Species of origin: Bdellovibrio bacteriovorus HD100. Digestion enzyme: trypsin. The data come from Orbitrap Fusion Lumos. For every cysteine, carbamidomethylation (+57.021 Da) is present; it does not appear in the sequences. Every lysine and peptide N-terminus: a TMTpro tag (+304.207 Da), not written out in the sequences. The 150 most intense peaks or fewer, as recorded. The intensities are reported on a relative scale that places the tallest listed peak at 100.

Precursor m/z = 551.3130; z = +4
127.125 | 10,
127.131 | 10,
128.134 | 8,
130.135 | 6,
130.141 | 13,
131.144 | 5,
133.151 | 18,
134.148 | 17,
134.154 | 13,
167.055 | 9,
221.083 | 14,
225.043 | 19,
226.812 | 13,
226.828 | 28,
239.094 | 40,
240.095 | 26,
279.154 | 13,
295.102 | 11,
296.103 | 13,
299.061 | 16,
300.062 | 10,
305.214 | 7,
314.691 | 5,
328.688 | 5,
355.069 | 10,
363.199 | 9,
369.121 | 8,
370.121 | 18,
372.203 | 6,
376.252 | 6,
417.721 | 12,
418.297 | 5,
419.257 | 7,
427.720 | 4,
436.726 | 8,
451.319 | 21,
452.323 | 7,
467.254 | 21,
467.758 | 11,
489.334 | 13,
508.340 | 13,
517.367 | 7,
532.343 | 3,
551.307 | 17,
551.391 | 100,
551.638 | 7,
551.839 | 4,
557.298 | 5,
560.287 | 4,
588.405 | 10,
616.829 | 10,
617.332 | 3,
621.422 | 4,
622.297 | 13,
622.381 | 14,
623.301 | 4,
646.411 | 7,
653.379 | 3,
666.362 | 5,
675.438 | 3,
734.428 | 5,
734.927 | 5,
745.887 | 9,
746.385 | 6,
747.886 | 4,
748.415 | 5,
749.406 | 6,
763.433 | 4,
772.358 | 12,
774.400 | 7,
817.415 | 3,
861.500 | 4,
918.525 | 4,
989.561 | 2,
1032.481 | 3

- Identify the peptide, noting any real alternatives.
  1. ALVSADGLEYGTVGGGK, almost certain

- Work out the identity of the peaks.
  451.319 is y1+, 508.340 is y2+, 622.381 is y4+, 376.252 is b1+, 489.334 is b2+, 588.405 is b3+, 675.438 is b4+, 861.500 is b6+, 918.525 is b7+, 305.214 is whole tag, 127.125 is reporter ion, 127.131 is reporter ion, 128.134 is reporter ion, 130.135 is reporter ion, 130.141 is reporter ion, 131.144 is reporter ion, 133.151 is reporter ion, 134.148 is reporter ion, 134.154 is reporter ion, 452.323 is y1+ 13C

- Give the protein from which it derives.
  Putative xanthine dehydrogenase accessory factor (XdhC, Q6MJY1), residues 40 to 56.

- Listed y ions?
  y1, y2 and y4.

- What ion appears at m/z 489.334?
  That's b2+ at m/z 489.334, in other words the first 2 residues (AL), charge 1+.